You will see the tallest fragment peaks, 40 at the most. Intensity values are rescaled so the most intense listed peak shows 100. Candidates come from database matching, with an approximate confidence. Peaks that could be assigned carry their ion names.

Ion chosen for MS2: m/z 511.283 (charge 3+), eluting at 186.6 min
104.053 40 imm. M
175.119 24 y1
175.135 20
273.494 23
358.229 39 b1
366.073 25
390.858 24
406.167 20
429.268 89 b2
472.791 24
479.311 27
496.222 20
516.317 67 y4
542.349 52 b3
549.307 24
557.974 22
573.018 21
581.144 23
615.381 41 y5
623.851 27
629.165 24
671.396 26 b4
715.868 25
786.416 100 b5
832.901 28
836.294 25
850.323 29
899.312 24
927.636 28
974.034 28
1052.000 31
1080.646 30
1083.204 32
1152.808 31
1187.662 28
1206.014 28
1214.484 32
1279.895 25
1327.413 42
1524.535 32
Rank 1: (+229.16)-QALEDMVDILR
ID confidence: confident, 99%
Elemental formula: C63[13C]4H115N16[15N]O21S
Calculated monoisotopic mass: 1530.8279 Da
Intensity explained: 37%
Bonds covered: 8 of 10
Protein: T-complex protein 1 subunit gamma (MGAL_10B045518, A0A8B6E7D7)
Protein positions: 117-127
Residues whose order the peaks leave open: D8-L10

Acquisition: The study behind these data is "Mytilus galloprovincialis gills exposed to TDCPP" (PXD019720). The biological material was derived from Mytilus galloprovincialis. Recorded for this sample: run type: fraction series; material: gills; mixed conditions: control, solvent control (acetone) and TDCPP 10 µg/L at 7 and 28 days; extract: high pH reversed-phase peptide fraction; fraction: fraction 4. Proteins were proteolysed with trypsin. Instrument | LTQ Orbitrap Elite.